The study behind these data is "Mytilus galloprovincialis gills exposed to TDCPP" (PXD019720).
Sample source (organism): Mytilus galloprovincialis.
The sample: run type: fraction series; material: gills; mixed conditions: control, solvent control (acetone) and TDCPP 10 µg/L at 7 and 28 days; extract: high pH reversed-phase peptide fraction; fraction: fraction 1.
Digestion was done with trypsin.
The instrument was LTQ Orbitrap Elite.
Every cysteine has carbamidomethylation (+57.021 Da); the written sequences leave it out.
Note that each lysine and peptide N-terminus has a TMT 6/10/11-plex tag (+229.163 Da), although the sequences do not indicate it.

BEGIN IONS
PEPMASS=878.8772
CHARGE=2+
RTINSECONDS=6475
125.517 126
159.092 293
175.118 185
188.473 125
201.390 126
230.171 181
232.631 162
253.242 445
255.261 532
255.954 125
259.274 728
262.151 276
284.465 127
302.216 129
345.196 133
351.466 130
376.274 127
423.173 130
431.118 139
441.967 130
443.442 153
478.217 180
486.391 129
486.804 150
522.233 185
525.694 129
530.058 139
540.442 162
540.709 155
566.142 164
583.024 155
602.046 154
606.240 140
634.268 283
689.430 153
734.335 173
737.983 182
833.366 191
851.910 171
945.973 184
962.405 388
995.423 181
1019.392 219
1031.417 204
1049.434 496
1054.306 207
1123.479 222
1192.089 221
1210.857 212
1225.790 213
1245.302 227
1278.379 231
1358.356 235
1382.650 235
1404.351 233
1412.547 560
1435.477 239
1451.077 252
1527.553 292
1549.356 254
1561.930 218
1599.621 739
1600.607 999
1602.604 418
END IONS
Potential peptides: {"DCEQAESWMESR": "99%"}
Elemental formula: C68[13C]4H110N19[15N]O27S2; Monoisotopic mass: 1755.7395 Da; Precursor error: +0.2 ppm; Protein's organism: Mytilus galloprovincialis; Measured neutral mass: 1755.740 Da; Residues whose order the peaks leave open: C2-E3, M9-E10
Assignments: y1 +R at 175.118, y2 +S at 262.151, y4 +ME at 522.233, y8 at 995.423, y9 +Q at 1123.479, y11 +CE at 1412.547, b1 +D at 345.196, b3 +CE at 634.268, b5 +QA at 833.366, b6 +E at 962.405, b7 +S at 1049.434, b7-H2O at 1031.417, imm W at 159.092, whole tag at 230.171